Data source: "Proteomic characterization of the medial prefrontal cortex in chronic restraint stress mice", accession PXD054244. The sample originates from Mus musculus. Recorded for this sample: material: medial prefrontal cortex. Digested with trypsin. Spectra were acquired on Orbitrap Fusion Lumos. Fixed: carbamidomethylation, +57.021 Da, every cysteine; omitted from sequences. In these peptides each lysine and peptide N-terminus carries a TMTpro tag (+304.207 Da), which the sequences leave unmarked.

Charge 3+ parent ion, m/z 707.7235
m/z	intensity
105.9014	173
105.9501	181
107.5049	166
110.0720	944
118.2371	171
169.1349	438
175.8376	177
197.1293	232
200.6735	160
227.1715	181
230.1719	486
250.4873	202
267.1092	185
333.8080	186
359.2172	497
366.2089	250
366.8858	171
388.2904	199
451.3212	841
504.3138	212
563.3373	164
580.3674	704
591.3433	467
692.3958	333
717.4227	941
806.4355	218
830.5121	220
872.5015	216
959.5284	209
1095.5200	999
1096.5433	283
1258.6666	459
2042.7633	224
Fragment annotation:
* 451.3212 = y1 +K
* 580.3674 = y2 +E
* 717.4227 = y3 +H
* 359.2172 = y3++
* 830.5121 = y4 +L
* 504.3138 = b2 +AQ
* 591.3433 = b3 +S
* 692.3958 = b4 +T
* 806.4355 = b6 +GG
* 1095.5200 = b9 +SSD
* 563.3373 = y2-NH3
* 169.1349 = internal PV-CO
* 197.1293 = internal PV
* 267.1092 = internal HE
* 110.0720 = imm H
Proposed sequence: AQSTGGSSDPVLHEK
Certainty: 0.99
Chemical formula: C78[13C]14H151N21[15N]4O31; Theoretical neutral mass: 2120.1359 Da; Precursor mass error: +6.0 ppm; Share of listed intensity explained: 64%; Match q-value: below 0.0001; Source protein: Golgin subfamily A member 3 (Golga3, P55937); Position in protein: 1025-1039; Protein's organism: Mus musculus; Measured neutral mass: 2120.149 Da